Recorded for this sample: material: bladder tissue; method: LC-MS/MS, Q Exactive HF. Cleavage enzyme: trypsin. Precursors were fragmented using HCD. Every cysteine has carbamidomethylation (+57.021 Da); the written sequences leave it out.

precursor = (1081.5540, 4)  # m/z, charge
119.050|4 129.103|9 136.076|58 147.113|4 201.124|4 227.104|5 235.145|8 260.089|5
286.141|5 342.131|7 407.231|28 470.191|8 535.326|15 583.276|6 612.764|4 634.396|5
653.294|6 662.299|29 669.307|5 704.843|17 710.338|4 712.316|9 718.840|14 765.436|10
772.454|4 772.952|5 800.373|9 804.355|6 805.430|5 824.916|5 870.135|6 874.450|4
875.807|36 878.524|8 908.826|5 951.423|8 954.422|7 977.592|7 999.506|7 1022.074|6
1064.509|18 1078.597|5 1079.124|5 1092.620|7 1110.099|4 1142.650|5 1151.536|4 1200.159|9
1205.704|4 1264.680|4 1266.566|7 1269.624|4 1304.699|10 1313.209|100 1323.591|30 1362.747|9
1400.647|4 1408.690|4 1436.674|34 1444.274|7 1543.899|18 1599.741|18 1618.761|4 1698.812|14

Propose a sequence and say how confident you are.
VTSTDHYFLSDGLYVPEDQLENQKPLQLDVIMVKPYK
ID confidence: very high, 99%

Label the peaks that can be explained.
147.113 -> y1 | 407.231 -> y3 | 535.326 -> y4 | 634.396 -> y5 | 765.436 -> y6 | 878.524 -> y7 | 977.592 -> y8 | 1092.620 -> y9 | 1205.704 -> y10 | 1543.899 -> y13 | 772.454 -> y13²⁺ | 1022.074 -> y17²⁺ | 1142.650 -> y19²⁺ | 1200.159 -> y20²⁺ | 1264.680 -> y21²⁺ | 1313.209 -> y22²⁺ | 875.807 -> y22³⁺ | 1362.747 -> y23²⁺ | 908.826 -> y23³⁺ | 1444.274 -> y24²⁺ | 201.124 -> b2 | 804.355 -> b7 | 951.423 -> b8 | 1064.509 -> b9 | 1151.536 -> b10 | 1266.566 -> b11 | 1323.591 -> b12 | 662.299 -> b12²⁺ | 1436.674 -> b13 | 718.840 -> b13²⁺ | 1599.741 -> b14 | 800.373 -> b14²⁺ | 1698.812 -> b15 | 129.103 -> y1-H2O | 1304.699 -> y22-NH3²⁺ | 653.294 -> b12-H2O²⁺ | 227.104 -> int PE | 260.089 -> int SDG | 286.141 -> int DGL | 342.131 -> int PED | 470.191 -> int PEDQ | 583.276 -> int PEDQL | 712.316 -> int PEDQLE | 136.076 -> imm(Y) | 772.952 -> y13²⁺ M+1

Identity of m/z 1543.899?
The ion y13 accounts for m/z 1543.899: the last 13 residues (PLQLDVIMVKPYK), charge 1+.